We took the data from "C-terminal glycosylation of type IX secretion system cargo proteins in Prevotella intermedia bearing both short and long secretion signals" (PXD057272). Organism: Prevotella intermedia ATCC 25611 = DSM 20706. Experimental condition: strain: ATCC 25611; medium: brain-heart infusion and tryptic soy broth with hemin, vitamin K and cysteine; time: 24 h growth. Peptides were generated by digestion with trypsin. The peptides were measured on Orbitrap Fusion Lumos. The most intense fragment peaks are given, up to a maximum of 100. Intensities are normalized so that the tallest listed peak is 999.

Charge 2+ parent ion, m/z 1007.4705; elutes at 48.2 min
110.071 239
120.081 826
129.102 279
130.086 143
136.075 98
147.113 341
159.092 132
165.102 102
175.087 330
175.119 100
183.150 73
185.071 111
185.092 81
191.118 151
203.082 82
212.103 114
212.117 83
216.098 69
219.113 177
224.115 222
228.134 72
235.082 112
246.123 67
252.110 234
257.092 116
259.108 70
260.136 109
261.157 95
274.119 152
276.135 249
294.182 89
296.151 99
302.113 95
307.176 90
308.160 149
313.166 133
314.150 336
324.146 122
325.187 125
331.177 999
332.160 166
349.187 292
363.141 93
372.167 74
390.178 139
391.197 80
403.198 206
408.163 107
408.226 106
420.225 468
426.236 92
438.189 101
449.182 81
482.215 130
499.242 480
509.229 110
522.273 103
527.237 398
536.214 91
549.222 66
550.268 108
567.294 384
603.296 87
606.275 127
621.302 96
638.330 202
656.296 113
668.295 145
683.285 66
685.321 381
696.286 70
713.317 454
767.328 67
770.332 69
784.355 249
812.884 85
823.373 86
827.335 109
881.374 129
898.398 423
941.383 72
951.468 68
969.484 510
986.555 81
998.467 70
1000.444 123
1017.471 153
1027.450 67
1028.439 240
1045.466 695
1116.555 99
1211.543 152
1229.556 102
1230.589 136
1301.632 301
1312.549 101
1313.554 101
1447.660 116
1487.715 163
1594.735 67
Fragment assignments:
- 331.177: y2-H2O
- 120.081: Imm-F
- 1045.466: b8
- 969.484: y8
- 499.242: a4
- 420.225: y3
- 713.317: b5
- 898.398: b7
- 527.237: b4
- 567.294: y4
- 685.321: a5
- 147.113: y1
- 1301.632: y11
- 349.187: y2
- 129.102: y1-H2O
- 784.355: b6
- 276.135: b2
- 1028.439: b8-NH3
- 110.071: Imm-H
- 252.110: int NH
- 224.115: int NH-CO
- 403.198: y3-NH3
- 638.330: y5
- 219.113: int FA
- 332.160: y2-NH3
- 1487.715: y12
- 1017.471: a8
- 1211.543: b10-H2O
- 274.119: int AW(+15.99)
- 191.118: int FA-CO
- 130.086: y1-NH3
- 390.178: b3
- 1230.589: y10
- 159.092: Imm-W
- 881.374: b7-NH3
- 606.275: b10-H2O^2
- 324.146: int HW
- 1447.660: b12
- 509.229: b4-H2O
- 550.268: y4-NH3
- 1229.556: b10
- 438.189: int NHW
- 296.151: int HW-CO
- 1116.555: y9
- 621.302: y5-NH3
- 812.884: y13^2
- 185.092: int PS
- 372.167: b3-H2O
- 998.467: precursor-H2O^2
- 259.108: b2-NH3
- 696.286: b5-NH3
- 951.468: y8-H2O
- 1027.450: b8-H2O
- 1594.735: b13
- 767.328: b6-NH3
- 246.123: int AW(+15.99)-CO
Peptide call: FQNHWANFPSFAFAW(+15.99)K
Conf.: 90%
Mods: oxidation on W15 | Formula: C100H124N24O22 | Monoisotopic mass: 2012.9322 Da | Explained intensity: 73% | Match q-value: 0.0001